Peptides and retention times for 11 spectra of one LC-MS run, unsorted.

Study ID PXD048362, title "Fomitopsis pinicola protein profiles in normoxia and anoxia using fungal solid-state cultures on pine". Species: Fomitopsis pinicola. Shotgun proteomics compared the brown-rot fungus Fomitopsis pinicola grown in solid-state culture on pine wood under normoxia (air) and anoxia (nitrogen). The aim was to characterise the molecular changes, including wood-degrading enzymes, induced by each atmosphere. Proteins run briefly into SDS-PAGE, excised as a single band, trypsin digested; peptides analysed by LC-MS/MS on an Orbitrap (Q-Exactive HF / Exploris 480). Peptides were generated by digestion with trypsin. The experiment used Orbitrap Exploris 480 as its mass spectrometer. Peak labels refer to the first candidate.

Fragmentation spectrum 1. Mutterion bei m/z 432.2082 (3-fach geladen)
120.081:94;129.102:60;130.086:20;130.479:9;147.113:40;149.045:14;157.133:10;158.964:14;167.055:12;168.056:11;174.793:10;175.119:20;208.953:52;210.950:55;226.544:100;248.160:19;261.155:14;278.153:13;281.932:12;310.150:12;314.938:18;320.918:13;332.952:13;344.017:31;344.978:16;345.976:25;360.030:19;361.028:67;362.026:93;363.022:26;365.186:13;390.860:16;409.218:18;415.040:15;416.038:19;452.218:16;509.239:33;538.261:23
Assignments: 147.113 is y1 | 278.153 is y2 | 365.186 is y3 | 452.218 is y4 | 509.239 is y5 | 310.150 is b3 | 409.218 is b4 | 538.261 is b5 | 129.102 is y1-H2O | 130.086 is y1-NH3 | 120.081 is F immonium
Call: ATHVEFTGSSMK (confident)
tR = 21.1 min

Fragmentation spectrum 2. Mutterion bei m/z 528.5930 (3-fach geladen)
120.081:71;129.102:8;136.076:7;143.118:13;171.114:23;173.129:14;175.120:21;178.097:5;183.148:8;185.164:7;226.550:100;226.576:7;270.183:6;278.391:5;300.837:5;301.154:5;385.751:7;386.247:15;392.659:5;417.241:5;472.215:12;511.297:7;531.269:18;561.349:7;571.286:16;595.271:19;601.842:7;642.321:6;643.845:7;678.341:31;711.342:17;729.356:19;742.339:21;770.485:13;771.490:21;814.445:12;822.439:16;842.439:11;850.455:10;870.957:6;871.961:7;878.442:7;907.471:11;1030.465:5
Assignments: 175.120 is y1 | 595.271 is y4 | 742.339 is y5 | 472.215 is b4 | 571.286 is b5 | 642.321 is b6 | 729.356 is b7 | 842.439 is b8 | 531.269 is y4-CH4SO | 678.341 is y5-CH4SO | 711.342 is b7-H2O | 814.445 is a8 | 120.081 is F immonium
Call: ARDEVASLFSM[Oxidation]WR (confident)
tR = 71.5 min

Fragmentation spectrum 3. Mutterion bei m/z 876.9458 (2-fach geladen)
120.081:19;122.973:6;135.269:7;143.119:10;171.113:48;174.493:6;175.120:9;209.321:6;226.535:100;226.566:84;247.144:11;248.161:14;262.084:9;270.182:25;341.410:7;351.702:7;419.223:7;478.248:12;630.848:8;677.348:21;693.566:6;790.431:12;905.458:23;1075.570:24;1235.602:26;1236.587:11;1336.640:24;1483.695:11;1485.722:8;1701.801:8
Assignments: 248.161 is y2 | 478.248 is y4 | 677.348 is y6 | 790.431 is y7 | 905.458 is y8 | 1075.570 is y10 | 1235.602 is y11 | 1336.640 is y12 | 171.113 is b2 | 270.182 is b3 | 143.119 is a2 | 247.144 is int VF | 262.084 is int TC[Carbamidomethyl] | 120.081 is F immonium
Call: VAVFTC[Carbamidomethyl]GLDIAQTETK (confident)
tR = 70.8 min

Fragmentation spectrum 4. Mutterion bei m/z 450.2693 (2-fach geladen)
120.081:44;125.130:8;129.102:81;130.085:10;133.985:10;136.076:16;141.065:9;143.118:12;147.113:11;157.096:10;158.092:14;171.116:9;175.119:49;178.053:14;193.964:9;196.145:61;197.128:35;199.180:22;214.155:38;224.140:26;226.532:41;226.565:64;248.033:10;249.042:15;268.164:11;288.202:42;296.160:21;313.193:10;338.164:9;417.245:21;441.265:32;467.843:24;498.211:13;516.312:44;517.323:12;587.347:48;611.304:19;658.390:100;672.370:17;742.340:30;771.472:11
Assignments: 175.119 is y1 | 288.202 is y2 | 417.245 is y3 | 516.312 is y4 | 587.347 is y5 | 658.390 is y6 | 771.472 is y7 | 313.193 is b3 | 158.092 is y1-NH3 | 224.140 is b2-H2O | 296.160 is b3-NH3 | 214.155 is a2 | 441.265 is prec-H2O²⁺
Call: QLAAVELR (confident)
tR = 36.2 min

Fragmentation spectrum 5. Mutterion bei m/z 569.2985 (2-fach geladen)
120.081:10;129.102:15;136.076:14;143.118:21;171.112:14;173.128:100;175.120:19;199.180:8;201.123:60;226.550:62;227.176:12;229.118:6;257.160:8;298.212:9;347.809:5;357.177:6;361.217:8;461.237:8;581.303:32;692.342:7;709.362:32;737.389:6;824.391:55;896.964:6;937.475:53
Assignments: 175.120 is y1 | 361.217 is y3 | 581.303 is y5 | 709.362 is y6 | 824.391 is y7 | 937.475 is y8 | 201.123 is b2 | 257.160 is y2-NH3 | 692.342 is y6-NH3 | 173.128 is a2 | 199.180 is int LL-CO | 227.176 is int LL | 229.118 is int LD | 357.177 is int LDQ | 136.076 is Y immonium
Call: SLLDQGYSVR (confident)
tR = 49.5 min

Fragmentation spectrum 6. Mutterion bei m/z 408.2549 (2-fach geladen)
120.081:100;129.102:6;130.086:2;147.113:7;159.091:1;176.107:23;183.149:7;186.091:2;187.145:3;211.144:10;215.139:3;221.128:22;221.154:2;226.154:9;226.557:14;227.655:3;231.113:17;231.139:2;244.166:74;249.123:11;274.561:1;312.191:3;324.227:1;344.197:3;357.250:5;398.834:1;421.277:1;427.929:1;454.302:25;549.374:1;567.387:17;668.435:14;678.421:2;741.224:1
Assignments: 147.113 is y1 | 244.166 is y2 | 357.250 is y3 | 454.302 is y4 | 227.655 is y4²⁺ | 567.387 is y5 | 668.435 is y6 | 249.123 is b2 | 129.102 is y1-H2O | 130.086 is y1-NH3 | 226.154 is y2-H2O | 231.113 is b2-H2O | 344.197 is b3-H2O | 221.128 is a2 | 183.149 is int LP-CO | 187.145 is int TL-CO | 211.144 is int LP | 215.139 is int TL | 312.191 is int TLP | 324.227 is int LPL | 120.081 is F immonium
Call: FTLPLPK (confident)
tR = 62.8 min

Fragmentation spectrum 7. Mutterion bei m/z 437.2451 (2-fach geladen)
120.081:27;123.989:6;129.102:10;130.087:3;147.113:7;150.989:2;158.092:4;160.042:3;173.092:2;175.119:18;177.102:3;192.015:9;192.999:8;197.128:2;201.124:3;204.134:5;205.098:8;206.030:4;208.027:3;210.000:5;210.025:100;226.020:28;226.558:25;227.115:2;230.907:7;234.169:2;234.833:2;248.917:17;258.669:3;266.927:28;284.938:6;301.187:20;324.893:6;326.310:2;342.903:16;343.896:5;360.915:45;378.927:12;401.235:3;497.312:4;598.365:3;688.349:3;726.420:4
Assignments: 147.113 is y1 | 204.134 is y2 | 301.187 is y3 | 497.312 is y5 | 598.365 is y6 | 726.420 is y8 | 205.098 is b2 | 129.102 is y1-H2O | 130.087 is y1-NH3 | 177.102 is a2 | 120.081 is F immonium
Call: FGATPVPGK (confident)
tR = 24.1 min

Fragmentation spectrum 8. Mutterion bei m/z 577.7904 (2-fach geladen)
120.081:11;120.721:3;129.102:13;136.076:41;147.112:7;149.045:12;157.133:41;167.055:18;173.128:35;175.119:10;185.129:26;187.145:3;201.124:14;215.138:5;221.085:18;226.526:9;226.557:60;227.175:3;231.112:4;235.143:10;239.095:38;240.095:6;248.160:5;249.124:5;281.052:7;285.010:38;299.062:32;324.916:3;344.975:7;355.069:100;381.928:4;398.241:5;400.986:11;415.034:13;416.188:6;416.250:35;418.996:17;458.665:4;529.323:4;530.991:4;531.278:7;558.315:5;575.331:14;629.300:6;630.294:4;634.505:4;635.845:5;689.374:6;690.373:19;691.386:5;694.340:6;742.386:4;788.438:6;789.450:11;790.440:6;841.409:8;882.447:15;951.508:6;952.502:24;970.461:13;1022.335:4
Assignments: 147.112 is y1 | 248.160 is y2 | 416.250 is y4 | 531.278 is y5 | 694.340 is y6 | 841.409 is y7 | 970.461 is y8 | 185.129 is b2 | 129.102 is y1-H2O | 398.241 is y4-H2O | 157.133 is a2 | 120.081 is F immonium | 136.076 is Y immonium
Call: ALEFYDPATK (confident)
Likely co-fragmented peptide: SIYVNPGFVR/2 at m/z 576.31, with 175.119 is y1 | 201.124 is b2 | 575.331 is y5 | 689.374 is y6 | 788.438 is y7 | 951.508 is y8
tR = 54.2 min

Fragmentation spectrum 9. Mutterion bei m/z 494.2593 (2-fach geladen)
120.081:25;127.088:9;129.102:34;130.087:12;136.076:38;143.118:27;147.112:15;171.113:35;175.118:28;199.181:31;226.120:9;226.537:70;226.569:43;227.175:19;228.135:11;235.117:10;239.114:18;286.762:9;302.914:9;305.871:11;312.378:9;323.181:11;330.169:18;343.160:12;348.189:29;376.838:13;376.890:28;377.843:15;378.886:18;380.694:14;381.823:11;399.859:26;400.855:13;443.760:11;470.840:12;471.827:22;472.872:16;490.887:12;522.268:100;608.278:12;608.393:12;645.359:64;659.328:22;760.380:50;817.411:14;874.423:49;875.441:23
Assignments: 147.112 is y1 | 348.189 is y3 | 645.359 is y6 | 323.181 is y6²⁺ | 760.380 is y7 | 380.694 is y7²⁺ | 817.411 is y8 | 874.423 is y9 | 171.113 is b2 | 228.135 is b3 | 343.160 is b4 | 129.102 is y1-H2O | 130.087 is y1-NH3 | 143.118 is a2
Call: LGGDPSISNK (confident)
tR = 18.4 min

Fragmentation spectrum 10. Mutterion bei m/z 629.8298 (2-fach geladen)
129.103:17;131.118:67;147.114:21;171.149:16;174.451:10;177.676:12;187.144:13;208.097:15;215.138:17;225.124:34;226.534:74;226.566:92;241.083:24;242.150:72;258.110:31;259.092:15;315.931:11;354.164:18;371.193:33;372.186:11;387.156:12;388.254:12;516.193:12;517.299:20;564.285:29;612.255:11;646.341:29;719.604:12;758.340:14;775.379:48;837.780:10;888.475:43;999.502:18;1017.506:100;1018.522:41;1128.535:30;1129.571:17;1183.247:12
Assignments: 147.114 is y1 | 388.254 is y3 | 517.299 is y4 | 646.341 is y5 | 775.379 is y6 | 888.475 is y7 | 1017.506 is y8 | 242.150 is b2 | 371.193 is b3 | 129.103 is y1-H2O | 999.502 is y8-H2O | 1128.535 is y9-NH3 | 564.285 is y9-H2O²⁺ | 225.124 is b2-NH3 | 354.164 is b3-NH3 | 241.083 is int EE-H2O | 258.110 is int QE | 259.092 is int EE | 516.193 is int EEEQ
Call: IQEIEEEQIK (confident)
tR = 32.1 min

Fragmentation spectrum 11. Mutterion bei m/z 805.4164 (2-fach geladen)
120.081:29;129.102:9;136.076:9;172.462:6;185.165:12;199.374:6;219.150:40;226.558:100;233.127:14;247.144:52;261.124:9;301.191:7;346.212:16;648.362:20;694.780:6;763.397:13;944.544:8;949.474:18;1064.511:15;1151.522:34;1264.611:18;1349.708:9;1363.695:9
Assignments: 648.362 is y6 | 763.397 is y7 | 949.474 is y8 | 1064.511 is y9 | 1151.522 is y10 | 1264.611 is y11 | 1363.695 is y12 | 247.144 is b2 | 346.212 is b3 | 219.150 is a2 | 120.081 is F immonium
Call: FVVLSDWDGTITTR (confident)
tR = 82.0 min